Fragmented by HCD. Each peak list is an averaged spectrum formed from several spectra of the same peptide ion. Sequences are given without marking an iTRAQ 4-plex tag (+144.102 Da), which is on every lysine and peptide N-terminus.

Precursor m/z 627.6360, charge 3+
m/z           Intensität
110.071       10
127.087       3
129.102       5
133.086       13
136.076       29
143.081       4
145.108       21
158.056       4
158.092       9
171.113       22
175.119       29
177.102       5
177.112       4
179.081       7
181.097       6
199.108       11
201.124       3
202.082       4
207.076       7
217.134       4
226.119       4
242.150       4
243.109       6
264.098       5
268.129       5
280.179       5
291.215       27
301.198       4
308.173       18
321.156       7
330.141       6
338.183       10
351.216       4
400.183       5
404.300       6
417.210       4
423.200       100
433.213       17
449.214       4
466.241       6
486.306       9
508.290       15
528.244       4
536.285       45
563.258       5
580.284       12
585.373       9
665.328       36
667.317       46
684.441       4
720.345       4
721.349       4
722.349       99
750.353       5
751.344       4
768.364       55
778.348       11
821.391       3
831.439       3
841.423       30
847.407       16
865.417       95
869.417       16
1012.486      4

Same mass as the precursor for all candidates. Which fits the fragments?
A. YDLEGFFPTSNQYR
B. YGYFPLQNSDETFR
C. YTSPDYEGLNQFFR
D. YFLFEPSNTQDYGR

YDLEGFFPTSNQYR (A). Matched b and y ions per candidate: 15 for A, 4 for B, 2 for C and 2 for D.

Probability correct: 99%
Fragment matches: 175.119: y1 +R; 338.183: y2 +Y; 466.241: y3 +Q; 580.284: y4 +N; 667.317: y5 +S; 768.364: y6 +T; 865.417: y7 +P; 433.213: y7++; 1012.486: y8 +F; 308.173: b1 +Y; 423.200: b2 +D; 536.285: b3 +L; 665.328: b4 +E; 722.349: b5 +G; 869.417: b6 +F; 158.092: y1-NH3; 321.156: y2-NH3; 449.214: y3-NH3; 563.258: y4-NH3; 750.353: y6-H2O; 751.344: y6-NH3; 847.407: y7-H2O; 721.349: y12-NH3++; 280.179: a1; 508.290: a3; 841.423: a6; 171.113: int(PT-CO); 181.097: int(PT-H2O); 199.108: int(PT); 202.082: int(SN); 243.109: int(NQ); 330.141: int(SNQ); 400.183: int(PTSN); 528.244: int(PTSNQ); 136.076: Y immonium; 145.108: intact tag